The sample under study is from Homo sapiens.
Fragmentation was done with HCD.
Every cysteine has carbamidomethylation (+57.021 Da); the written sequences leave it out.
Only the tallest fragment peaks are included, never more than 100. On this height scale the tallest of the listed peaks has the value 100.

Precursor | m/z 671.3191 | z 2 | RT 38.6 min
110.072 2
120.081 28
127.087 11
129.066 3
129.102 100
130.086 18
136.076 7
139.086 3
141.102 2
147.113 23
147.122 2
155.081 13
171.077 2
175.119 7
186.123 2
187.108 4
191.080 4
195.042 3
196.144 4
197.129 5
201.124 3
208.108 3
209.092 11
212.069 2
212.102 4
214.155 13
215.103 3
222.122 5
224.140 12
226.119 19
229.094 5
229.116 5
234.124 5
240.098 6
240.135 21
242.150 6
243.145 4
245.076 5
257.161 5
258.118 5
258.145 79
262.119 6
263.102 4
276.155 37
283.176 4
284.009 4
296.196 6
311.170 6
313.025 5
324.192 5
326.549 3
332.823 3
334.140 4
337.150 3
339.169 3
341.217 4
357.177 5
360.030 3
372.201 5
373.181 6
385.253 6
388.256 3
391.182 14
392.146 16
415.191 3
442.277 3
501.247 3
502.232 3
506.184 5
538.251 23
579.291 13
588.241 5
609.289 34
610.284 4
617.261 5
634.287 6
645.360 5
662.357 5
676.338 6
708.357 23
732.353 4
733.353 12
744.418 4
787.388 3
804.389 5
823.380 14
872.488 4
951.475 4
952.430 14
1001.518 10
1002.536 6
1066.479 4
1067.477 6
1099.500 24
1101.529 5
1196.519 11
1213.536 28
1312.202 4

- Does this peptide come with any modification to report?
  Modifications to report: none.

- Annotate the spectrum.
  y(1) +K (147.113), y(2) +E (276.155), y(3) +D (391.182), y(4) +F (538.251), y(5) +A (609.289), y(6) +V (708.357), y(7) +D (823.380), y(8) +E (952.430), y(9) +F (1099.500), y(10) +N (1213.536), b(2) +KN (243.145), b(5) +FED (634.287), b(6) +V (733.353), b(7) +A (804.389), b(9) +FD (1066.479), y(1)-H2O (129.102), y(1)-NH3 (130.086), y(2)-H2O (258.145), y(10)-NH3 (1196.519), b(2)-NH3 (226.119), b(3)-H2O (372.201), b(3)-NH3 (373.181), b(4)-H2O (501.247), b(4)-NH3 (502.232), b(5)-NH3 (617.261), DV-CO internal (187.108), DV internal (215.103), NF-CO internal (234.124), ED internal (245.076), NF internal (262.119), FD internal (263.102), AFD internal (334.140), FED internal (392.146), immonium F (120.081)

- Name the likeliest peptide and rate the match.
  - KNFEDVAFDEK [99%]

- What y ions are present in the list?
  y1, y2, y3, y4, y5, y6, y7, y8, y9 and y10.

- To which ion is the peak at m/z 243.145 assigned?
  m/z 243.145 is identified as b(2), representing the first 2 residues (KN), charge 1+.

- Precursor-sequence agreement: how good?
  From the calculated m/z, 671.3197, an error of -0.9 ppm follows.